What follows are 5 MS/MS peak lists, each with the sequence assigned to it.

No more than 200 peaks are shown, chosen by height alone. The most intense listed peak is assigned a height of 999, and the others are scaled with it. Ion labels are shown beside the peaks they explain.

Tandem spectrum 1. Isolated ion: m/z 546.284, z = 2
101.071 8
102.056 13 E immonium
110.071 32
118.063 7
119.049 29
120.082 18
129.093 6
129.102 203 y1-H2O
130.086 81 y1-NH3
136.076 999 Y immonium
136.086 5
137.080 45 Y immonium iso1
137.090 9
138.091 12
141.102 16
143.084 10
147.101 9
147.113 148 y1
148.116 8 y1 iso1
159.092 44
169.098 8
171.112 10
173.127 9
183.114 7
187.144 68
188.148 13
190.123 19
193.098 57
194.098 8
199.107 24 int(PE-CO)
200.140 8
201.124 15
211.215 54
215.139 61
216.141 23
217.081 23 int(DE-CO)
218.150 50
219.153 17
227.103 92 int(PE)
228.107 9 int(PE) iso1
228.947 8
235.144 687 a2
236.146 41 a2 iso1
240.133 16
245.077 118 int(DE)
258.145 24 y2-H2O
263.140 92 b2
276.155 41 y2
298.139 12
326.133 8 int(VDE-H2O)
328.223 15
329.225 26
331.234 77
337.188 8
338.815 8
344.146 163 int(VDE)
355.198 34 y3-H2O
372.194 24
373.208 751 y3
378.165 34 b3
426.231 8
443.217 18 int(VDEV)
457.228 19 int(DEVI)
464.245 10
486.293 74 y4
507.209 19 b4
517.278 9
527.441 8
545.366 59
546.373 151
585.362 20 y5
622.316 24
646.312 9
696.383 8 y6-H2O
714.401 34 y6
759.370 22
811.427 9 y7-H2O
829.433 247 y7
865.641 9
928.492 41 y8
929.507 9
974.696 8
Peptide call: YVDEVIPEK
Chance of being right: 99%
Molecular formula: C50H78N10O17
Calculated monoisotopic mass: 1090.5546 Da
Explained intensity: 78%
Cleavages seen: 8 of 8
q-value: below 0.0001
Taxon: Bacillus subtilis

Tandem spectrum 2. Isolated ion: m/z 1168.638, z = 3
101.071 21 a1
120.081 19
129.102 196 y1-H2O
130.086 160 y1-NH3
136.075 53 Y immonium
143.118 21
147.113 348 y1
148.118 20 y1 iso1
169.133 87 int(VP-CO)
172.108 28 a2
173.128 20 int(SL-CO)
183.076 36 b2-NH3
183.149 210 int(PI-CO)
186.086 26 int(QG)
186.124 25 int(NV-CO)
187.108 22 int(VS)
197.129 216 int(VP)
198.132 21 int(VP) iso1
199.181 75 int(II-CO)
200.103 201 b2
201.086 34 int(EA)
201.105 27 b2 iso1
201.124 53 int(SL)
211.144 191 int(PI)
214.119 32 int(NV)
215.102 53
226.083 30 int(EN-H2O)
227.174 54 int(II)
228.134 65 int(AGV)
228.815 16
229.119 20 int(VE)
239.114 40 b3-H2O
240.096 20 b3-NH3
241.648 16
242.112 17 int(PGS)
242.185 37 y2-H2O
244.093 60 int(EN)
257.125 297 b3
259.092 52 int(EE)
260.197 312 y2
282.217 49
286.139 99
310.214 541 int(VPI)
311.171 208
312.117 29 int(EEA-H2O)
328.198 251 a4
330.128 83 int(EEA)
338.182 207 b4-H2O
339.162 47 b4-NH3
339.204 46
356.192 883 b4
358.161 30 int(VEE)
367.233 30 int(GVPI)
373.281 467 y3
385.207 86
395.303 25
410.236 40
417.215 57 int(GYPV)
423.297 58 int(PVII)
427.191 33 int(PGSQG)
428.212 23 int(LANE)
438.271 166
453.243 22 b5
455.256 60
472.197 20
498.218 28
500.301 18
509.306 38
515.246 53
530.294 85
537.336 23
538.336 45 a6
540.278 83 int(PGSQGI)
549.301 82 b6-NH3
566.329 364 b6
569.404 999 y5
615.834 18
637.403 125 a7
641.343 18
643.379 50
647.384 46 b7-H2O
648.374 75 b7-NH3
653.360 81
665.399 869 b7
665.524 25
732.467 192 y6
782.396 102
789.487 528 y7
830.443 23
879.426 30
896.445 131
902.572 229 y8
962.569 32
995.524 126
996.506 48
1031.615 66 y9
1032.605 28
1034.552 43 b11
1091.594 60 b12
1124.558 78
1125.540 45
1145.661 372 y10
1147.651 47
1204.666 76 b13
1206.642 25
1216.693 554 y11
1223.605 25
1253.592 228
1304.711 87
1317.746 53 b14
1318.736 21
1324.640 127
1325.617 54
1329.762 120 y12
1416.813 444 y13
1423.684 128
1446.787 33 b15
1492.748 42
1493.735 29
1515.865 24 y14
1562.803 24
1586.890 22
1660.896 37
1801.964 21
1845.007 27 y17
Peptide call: QAGVPIVPGSQGIIENVEEAVSLANEIGYPVIIK
Chance of being right: 99%
Molecular formula: C158H259N39O50
Calculated monoisotopic mass: 3502.8923 Da
Explained intensity: 80%
Cleavages seen: 25 of 33
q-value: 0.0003
Taxon: Bacillus subtilis

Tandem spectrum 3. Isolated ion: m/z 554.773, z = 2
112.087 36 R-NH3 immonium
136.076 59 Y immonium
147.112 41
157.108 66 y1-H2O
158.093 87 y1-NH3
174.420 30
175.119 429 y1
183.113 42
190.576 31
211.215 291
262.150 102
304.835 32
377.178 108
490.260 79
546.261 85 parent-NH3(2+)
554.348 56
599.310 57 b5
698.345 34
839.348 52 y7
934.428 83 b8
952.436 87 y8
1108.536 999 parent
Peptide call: RLAEEYGDR
Chance of being right: 99%
Molecular formula: C46H73N15O17
Calculated monoisotopic mass: 1107.5309 Da
Explained intensity: 71%
Cleavages seen: 4 of 8
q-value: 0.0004
Taxon: Bacillus subtilis

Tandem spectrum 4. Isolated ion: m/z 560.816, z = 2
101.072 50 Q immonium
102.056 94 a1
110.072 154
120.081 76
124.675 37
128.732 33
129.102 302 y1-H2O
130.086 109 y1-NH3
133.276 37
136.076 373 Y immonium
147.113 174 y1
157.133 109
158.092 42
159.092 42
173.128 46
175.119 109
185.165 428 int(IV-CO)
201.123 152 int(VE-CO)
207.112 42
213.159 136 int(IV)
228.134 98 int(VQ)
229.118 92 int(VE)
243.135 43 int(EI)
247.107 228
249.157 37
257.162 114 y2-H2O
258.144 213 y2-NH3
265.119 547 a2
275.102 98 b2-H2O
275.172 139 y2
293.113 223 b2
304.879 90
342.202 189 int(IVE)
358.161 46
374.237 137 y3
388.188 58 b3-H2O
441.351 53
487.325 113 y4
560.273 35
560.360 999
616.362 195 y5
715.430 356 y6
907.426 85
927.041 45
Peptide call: EYIVEIVQK
Chance of being right: 99%
Molecular formula: C52H85N11O16
Calculated monoisotopic mass: 1119.6176 Da
Explained intensity: 65%
Cleavages seen: 7 of 8
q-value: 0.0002
Taxon: Bacillus subtilis

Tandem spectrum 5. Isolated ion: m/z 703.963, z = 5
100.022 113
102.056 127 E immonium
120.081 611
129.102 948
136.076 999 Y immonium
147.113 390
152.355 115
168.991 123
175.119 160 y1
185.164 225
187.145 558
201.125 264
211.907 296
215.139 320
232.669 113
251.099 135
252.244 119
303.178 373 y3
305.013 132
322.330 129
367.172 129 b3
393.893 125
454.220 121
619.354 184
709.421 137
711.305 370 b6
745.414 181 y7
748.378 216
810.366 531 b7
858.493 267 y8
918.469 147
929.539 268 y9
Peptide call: THQSQEVISAYQDLTKEELEEKAIEVTIAGR
Chance of being right: 90%
Molecular formula: C151H247N41O55
Calculated monoisotopic mass: 3514.7791 Da
Explained intensity: 38%
Cleavages seen: 8 of 30
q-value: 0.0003
Taxon: Bacillus subtilis

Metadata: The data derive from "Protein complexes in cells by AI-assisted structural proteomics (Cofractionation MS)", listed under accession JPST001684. The biological material was derived from Bacillus subtilis subsp. subtilis str. 168. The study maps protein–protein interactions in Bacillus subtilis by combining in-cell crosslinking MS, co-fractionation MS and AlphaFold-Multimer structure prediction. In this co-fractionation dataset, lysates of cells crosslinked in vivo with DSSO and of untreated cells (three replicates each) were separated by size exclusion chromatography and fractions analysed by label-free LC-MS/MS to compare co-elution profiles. The proteins had been digested by trypsin. Data acquired on Q Exactive.